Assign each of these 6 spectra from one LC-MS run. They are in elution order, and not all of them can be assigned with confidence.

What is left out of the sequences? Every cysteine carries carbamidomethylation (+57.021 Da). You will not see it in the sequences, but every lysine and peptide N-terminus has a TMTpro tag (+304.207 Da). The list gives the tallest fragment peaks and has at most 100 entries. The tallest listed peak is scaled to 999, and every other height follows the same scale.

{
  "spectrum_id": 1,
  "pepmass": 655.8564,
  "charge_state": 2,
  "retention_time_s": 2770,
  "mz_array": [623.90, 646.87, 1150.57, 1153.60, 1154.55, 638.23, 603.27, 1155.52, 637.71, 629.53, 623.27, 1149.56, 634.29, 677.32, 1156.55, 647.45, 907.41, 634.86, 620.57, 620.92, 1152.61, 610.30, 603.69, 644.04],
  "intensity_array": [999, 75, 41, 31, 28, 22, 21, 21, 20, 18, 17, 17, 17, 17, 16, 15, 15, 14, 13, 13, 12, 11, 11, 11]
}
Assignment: SVGEAM[Oxidation]AIGR
How sure: low, 60%
Lower-ranked matches: -
Neutral mass: 1309.698 Da
Peak assignments: 646.87 [precursor-H2O 2+]

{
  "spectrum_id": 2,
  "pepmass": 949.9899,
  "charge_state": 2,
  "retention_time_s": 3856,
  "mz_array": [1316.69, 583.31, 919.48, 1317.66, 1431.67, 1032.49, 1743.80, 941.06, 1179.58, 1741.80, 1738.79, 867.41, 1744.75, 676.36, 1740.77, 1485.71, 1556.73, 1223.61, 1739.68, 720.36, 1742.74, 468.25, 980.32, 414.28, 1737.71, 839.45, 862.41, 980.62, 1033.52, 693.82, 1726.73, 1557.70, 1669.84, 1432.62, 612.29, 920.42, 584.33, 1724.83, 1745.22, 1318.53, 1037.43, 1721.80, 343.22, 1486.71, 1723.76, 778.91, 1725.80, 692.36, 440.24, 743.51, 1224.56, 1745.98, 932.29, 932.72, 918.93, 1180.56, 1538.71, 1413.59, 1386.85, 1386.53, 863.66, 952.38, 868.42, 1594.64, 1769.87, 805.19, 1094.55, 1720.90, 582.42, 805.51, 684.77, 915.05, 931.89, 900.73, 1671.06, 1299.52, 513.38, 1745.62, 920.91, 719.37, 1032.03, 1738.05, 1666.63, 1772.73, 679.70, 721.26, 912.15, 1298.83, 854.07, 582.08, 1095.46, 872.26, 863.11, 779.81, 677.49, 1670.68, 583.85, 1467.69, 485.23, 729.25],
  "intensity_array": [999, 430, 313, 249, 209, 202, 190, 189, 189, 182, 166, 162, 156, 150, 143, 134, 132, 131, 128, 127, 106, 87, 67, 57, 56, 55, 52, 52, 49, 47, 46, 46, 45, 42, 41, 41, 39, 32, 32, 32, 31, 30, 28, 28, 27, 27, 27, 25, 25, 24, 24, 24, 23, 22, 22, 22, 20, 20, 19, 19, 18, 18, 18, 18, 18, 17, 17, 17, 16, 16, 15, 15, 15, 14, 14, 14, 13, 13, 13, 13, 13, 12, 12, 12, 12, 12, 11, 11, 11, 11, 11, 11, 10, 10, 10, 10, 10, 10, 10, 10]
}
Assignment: YDHFIGGEYVAPAR
How sure: high, 99%
Lower-ranked matches: -
Neutral mass: 1897.965 Da
Peak assignments: 1316.69 [y12]; 583.31 [b2]; 919.48 [y9]; 1317.66 [y12 isotope]; 1431.67 [y13]; 1032.49 [y10]; 941.06 [precursor-H2O 2+]; 1179.58 [y11]; 867.41 [b4]; 676.36 [y6]; 1485.71 [b10]; 1556.73 [b11]; 1223.61 [b8]; 720.36 [b3]; 468.25 [b1]; 414.28 [y4]; 839.45 [a4]; 862.41 [y8]; 980.62 [b5]; 1033.52 [y10 isotope]; 693.82 [b9 2+]; 1557.70 [b11 isotope]; 1432.62 [y13 isotope]; 612.29 [b8 2+]; 920.42 [y9 isotope]; 1724.83 [b13]; 1037.43 [b6]; 343.22 [y3]; 1486.71 [b10 isotope]; 778.91 [b11 2+]; 1725.80 [b13 isotope]; 692.36 [a3]; 440.24 [a1]; 1224.56 [b8 isotope]; 1180.56 [y11 isotope]; 868.42 [b4 isotope]; 1094.55 [b7]; 721.26 [b3 isotope]; 1095.46 [b7 isotope]; 677.49 [y6 isotope]

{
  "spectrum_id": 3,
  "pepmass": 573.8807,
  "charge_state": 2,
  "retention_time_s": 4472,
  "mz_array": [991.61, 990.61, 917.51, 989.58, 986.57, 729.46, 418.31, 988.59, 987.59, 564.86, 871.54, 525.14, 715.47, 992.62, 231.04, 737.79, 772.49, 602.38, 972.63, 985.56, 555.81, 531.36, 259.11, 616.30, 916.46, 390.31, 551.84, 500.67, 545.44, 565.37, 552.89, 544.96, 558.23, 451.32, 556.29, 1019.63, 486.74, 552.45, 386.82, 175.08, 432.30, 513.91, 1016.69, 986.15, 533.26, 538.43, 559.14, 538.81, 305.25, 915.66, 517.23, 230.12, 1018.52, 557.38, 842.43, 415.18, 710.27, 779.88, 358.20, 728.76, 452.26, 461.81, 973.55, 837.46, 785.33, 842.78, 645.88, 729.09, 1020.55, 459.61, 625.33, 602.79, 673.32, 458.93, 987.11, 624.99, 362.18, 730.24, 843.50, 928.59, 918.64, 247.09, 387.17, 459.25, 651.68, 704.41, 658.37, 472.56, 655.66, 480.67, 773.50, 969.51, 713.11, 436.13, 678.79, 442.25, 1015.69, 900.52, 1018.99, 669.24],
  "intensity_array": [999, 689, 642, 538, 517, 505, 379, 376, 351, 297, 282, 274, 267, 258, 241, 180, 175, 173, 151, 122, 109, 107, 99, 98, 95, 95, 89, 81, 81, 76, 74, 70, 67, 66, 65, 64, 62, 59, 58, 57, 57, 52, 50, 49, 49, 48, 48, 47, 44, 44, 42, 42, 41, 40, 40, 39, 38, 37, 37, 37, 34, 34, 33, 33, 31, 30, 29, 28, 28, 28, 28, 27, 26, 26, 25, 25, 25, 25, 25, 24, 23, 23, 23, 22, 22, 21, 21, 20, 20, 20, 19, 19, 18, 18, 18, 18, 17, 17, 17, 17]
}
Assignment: ILAIGVTR
How sure: high, 99%
Lower-ranked matches: -
Neutral mass: 1145.747 Da
Peak assignments: 729.46 [y7]; 418.31 [b1]; 564.86 [precursor-H2O 2+]; 871.54 [b6]; 715.47 [b4]; 772.49 [b5]; 602.38 [b3]; 972.63 [b7]; 531.36 [b2]; 259.11 [y2-NH3]; 616.30 [y6]; 390.31 [a1]; 545.44 [y5]; 175.08 [y1]; 432.30 [y4]; 415.18 [y4-NH3]; 358.20 [y3-NH3]; 973.55 [b7 isotope]; 773.50 [b5 isotope]

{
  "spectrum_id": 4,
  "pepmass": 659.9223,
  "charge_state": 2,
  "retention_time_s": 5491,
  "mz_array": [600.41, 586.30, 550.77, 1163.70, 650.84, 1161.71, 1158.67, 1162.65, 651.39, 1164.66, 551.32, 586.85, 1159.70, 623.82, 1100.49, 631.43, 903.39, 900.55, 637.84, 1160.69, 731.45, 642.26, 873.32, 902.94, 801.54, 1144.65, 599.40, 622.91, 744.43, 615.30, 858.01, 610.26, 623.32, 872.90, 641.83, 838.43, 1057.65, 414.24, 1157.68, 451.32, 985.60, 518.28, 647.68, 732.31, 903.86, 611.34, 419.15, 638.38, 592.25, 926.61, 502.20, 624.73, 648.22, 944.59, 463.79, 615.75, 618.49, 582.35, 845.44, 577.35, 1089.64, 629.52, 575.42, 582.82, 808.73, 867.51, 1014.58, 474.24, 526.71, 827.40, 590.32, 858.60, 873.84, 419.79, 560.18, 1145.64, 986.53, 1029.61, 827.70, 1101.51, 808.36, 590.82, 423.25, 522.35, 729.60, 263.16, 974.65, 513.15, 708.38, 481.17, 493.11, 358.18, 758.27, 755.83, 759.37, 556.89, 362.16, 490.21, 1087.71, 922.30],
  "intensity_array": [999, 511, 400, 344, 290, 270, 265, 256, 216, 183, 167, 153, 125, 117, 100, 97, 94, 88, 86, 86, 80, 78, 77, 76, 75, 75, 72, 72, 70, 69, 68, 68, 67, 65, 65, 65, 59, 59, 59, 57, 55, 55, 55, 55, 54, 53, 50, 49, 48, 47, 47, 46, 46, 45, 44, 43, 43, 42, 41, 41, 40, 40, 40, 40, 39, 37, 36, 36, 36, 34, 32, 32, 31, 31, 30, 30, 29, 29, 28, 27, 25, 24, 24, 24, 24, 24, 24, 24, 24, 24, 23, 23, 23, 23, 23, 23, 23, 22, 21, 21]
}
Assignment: NVLLTVLSR
How sure: fairly high, 90%
Lower-ranked matches: -
Neutral mass: 1317.830 Da
Peak assignments: 650.84 [precursor-H2O 2+]; 631.43 [b3]; 900.55 [y8]; 801.54 [y7]; 1144.65 [b8]; 744.43 [b4]; 1057.65 [b7]; 518.28 [b2]; 419.15 [b1]; 926.61 [b6-H2O]; 944.59 [b6]; 845.44 [b5]; 575.42 [y5]; 474.24 [y4]; 1145.64 [b8 isotope]

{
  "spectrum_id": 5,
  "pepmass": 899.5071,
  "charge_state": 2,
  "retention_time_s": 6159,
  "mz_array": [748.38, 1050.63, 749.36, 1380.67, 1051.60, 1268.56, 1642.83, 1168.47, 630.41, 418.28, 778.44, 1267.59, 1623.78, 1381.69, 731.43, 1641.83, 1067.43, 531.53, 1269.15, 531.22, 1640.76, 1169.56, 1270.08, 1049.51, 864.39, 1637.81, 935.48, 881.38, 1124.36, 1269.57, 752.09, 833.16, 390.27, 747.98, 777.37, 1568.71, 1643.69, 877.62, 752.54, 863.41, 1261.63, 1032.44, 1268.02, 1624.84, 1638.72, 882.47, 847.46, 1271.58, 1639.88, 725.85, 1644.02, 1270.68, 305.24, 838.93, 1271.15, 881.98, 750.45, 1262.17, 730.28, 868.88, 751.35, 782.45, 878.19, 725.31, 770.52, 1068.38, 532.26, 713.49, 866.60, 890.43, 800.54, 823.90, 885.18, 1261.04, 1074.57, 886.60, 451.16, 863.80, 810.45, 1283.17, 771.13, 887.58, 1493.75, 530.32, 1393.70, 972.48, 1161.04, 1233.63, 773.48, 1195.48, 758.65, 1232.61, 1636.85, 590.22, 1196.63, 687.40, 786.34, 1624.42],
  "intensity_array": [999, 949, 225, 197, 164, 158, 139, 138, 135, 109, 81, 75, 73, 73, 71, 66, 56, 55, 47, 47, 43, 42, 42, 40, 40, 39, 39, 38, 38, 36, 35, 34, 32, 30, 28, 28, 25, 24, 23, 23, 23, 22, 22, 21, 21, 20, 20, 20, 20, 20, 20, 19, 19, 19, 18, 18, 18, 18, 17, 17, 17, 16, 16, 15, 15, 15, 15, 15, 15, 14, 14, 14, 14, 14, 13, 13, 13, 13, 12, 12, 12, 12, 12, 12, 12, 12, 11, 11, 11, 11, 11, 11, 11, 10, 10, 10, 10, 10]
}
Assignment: ILVTGFDPFTLDR
How sure: high, 99%
Lower-ranked matches: -
Neutral mass: 1797.000 Da
Peak assignments: 748.38 [y6]; 1050.63 [b7]; 749.36 [y6 isotope]; 1380.67 [y12]; 1051.60 [b7 isotope]; 1168.47 [y10]; 630.41 [b3]; 418.28 [b1]; 1267.59 [y11]; 1623.78 [b12]; 1381.69 [y12 isotope]; 731.43 [b4]; 1067.43 [y9]; 531.22 [b2]; 1169.56 [y10 isotope]; 1049.51 [y9-H2O]; 935.48 [b6]; 390.27 [a1]; 863.41 [y7]; 1068.38 [y9 isotope]

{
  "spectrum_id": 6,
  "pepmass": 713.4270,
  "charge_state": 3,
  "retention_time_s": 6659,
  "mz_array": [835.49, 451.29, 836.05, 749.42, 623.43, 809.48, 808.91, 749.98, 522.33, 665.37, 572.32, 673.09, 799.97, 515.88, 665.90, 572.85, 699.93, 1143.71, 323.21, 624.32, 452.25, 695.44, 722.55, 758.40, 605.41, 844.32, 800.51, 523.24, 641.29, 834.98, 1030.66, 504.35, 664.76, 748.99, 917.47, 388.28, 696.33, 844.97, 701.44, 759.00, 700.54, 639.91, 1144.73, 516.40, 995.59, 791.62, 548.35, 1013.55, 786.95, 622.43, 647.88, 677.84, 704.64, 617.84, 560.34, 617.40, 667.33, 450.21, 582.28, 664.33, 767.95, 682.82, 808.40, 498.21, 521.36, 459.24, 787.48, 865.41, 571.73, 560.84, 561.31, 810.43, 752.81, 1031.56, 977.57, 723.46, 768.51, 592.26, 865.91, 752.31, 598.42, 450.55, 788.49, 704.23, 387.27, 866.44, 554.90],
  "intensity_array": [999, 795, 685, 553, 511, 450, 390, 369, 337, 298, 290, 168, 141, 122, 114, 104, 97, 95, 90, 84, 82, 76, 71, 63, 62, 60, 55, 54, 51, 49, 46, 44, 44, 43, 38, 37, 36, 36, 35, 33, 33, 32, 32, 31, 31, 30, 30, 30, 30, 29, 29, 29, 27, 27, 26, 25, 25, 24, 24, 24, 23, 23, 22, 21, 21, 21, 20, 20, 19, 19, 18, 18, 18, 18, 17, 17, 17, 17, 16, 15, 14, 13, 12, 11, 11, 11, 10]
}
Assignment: ELGLAEILWSVTAK
How sure: high, 99%
Lower-ranked matches: -
Neutral mass: 2137.259 Da
Peak assignments: 835.49 [b13-H2O 2+]; 451.29 [y1]; 749.42 [b11-H2O 2+]; 623.43 [y3]; 809.48 [y5]; 808.91 [b12 2+]; 522.33 [y2]; 665.37 [b9 2+]; 572.32 [b8 2+]; 799.97 [b12-H2O 2+]; 515.88 [b7 2+]; 699.93 [b10-H2O 2+]; 1143.71 [b8]; 624.32 [y3 isotope]; 452.25 [y1 isotope]; 722.55 [y4]; 758.40 [b11 2+]; 605.41 [y3-H2O]; 523.24 [y2 isotope]; 1030.66 [b7]; 504.35 [y2-H2O]; 917.47 [b6]; 1144.73 [b8 isotope]; 995.59 [y6]; 767.95 [y11 2+]; 810.43 [y5 isotope]; 1031.56 [b7 isotope]; 723.46 [y4 isotope]

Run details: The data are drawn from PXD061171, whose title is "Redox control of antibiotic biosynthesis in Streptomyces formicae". Source organism: Streptomyces formicae. Experimental condition: material: whole-cell biomass; medium: SFM agar; time: 5 days growth. Digestion of the proteins employed trypsin. Acquisition: CID on Orbitrap Eclipse. Fragment tolerance: 0.5 m/z.